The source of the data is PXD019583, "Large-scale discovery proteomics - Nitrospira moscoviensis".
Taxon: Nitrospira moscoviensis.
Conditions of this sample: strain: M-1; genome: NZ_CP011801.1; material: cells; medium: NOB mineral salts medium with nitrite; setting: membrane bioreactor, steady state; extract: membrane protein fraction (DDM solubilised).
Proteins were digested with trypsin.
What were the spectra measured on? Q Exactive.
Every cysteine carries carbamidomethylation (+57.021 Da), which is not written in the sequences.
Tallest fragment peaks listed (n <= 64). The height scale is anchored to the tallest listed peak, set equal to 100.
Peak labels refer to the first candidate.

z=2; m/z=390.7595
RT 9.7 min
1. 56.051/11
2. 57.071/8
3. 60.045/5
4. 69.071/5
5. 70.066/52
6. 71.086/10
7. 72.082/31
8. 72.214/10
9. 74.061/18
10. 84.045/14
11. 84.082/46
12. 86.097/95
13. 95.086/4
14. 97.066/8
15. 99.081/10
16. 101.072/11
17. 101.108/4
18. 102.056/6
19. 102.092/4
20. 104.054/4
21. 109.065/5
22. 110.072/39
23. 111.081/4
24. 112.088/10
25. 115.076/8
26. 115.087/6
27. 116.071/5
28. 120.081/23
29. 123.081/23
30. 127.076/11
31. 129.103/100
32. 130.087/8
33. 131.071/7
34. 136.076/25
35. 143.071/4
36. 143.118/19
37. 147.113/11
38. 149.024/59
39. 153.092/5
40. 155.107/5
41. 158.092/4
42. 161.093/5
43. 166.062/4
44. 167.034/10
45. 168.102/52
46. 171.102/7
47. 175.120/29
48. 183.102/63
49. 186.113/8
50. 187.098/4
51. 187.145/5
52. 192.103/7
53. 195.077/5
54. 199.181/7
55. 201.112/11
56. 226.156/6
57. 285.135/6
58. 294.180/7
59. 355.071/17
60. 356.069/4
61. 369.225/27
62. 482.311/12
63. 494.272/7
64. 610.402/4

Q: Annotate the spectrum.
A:
y1	175.12
y3	369.23
y4	482.31
y5	610.40
y1-NH3	158.09
a2	143.12
Imm-P	70.07
Imm-K-NH3	84.08
Imm-L/I	86.10
Imm-K	101.11
Imm-R-NH3	112.09

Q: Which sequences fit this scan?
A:
1) GIKLPPR, probability 95%

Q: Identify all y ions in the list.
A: y1, y3, y4 and y5.